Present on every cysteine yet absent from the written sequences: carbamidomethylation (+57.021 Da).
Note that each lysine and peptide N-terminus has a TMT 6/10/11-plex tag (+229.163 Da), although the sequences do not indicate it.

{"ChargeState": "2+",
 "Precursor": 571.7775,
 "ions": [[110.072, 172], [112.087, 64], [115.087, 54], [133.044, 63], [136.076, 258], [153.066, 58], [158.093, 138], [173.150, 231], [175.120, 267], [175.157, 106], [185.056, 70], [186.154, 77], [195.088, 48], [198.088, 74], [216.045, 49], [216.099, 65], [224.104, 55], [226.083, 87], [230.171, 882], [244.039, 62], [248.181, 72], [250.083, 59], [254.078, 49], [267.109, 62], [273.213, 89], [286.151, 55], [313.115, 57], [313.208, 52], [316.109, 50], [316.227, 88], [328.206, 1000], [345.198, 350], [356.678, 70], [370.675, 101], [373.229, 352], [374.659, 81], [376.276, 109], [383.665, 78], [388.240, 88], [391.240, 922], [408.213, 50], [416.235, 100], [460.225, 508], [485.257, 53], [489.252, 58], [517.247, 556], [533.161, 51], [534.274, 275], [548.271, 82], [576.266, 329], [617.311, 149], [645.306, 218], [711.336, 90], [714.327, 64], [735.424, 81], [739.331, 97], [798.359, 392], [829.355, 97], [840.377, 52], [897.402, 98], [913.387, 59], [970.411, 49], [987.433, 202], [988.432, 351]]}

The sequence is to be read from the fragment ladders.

Precursor neutral mass is 1141.540 Da (m/z 571.7775, charge state 2+).

Reading from the N-terminal end, the b series starts at a proton (1.007):
b1 345.198: +344.191 = tentatively D, after taking off the terminal +229.16
b2 416.235: +71.037 = A
b3 576.266: +160.031 = C(+57.02)
b4 739.331: +163.065 = Y
b5 840.377: +101.046 = T
b6 897.402: +57.025 = G
Delta mass, final b ion to full peptide (MH+ minus water): 227.14 = a gap (could be A + R, or L/I + N, or Q + V, in either order)

These singly charged ions give only part of the sequence: [344.191 Da]ACYTG[227.14 Da].

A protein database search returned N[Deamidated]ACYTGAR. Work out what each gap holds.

344.191 = [TMT6plex]-N[Deamidated] (calculated 344.190)
227.14 = AR (calculated 227.138)
Whole peptide: calculated 1141.539 Da, measured 1141.540.

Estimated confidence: confident
Peak identities:
- 112.087: immonium R-NH3
- 133.044: immonium C(cam)
- 136.076: immonium Y
- 158.093: y(1)-NH3
- 175.120: y(1)
- 230.171: whole tag
- 286.151: y(3)-NH3
- 345.198: b(1)
- 388.240: a(2)
- 416.235: b(2)
- 548.271: a(3)
- 576.266: b(3)
- 711.336: a(4)
- 739.331: b(4)
- 798.359: y(7)
- 840.377: b(5)
- 897.402: b(6)